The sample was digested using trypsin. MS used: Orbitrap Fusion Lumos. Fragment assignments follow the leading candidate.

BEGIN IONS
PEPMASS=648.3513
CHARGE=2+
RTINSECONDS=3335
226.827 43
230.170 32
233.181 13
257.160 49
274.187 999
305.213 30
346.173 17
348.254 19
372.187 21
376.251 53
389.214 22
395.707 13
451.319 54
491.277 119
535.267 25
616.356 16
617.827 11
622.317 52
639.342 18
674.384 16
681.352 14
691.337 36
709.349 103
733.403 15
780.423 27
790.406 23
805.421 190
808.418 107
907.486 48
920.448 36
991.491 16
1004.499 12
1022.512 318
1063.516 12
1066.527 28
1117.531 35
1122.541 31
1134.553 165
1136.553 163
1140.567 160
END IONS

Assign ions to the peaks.
y2	274.187
y3	389.214
y6	674.384
y7	805.421
y8	920.448
b1	376.251
b2	491.277
b3	622.317
b4	709.349
b5	808.418
b6	907.486
b7	1022.512
y2-NH3	257.160
y3-NH3	372.187
b4-H2O	691.337
b5-H2O	790.406
b7-H2O	1004.499
a1	348.254
a4	681.352
a5	780.423
parent-H2O^2+	639.342
tag ion	305.213

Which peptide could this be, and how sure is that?
(+304.21)-ADMSVVDVR
Confidence: 99%

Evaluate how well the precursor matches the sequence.
Calculation gives m/z 648.3511, hence an error of +0.4 ppm.